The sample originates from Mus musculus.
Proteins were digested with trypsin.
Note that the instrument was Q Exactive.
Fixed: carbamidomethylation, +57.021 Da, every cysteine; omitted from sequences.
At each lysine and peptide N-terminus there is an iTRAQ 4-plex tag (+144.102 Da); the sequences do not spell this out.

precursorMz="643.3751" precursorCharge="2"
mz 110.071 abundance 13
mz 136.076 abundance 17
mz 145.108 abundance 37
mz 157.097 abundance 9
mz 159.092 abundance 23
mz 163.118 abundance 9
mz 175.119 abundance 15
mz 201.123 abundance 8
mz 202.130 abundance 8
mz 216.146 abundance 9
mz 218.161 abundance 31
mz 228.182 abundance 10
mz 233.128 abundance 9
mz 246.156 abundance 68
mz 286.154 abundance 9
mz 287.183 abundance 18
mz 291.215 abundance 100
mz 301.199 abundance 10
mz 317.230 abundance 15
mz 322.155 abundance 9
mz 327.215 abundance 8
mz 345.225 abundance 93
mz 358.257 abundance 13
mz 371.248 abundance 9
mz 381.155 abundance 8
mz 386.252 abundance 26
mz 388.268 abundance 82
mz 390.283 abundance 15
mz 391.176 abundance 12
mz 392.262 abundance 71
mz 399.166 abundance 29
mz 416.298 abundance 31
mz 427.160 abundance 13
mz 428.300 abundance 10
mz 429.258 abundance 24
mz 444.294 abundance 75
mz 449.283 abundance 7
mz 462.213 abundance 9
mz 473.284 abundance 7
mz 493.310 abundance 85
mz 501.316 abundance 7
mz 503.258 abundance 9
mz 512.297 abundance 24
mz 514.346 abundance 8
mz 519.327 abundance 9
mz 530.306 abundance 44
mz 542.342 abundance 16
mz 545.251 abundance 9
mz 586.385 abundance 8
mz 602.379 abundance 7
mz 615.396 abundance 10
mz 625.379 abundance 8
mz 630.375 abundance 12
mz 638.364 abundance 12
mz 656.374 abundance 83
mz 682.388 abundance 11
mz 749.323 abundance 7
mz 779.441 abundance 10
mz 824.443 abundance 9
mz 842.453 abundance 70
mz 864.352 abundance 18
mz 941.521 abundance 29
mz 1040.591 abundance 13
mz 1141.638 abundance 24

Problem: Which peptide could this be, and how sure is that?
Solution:
- TVVWYTTK | 0.99

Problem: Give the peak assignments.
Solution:
- 291.215: y1
- 392.262: y2
- 493.310: y3
- 656.374: y4
- 842.453: y5
- 941.521: y6
- 1040.591: y7
- 246.156: b1
- 345.225: b2
- 444.294: b3
- 630.375: b4
- 638.364: y4-H2O
- 824.443: y5-H2O
- 327.215: b2-H2O
- 218.161: a1
- 317.230: a2
- 416.298: a3
- 602.379: a4
- 286.154: internal-VW
- 136.076: imm. Y
- 159.092: imm. W
- 145.108: whole tag

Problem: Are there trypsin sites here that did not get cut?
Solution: No, none.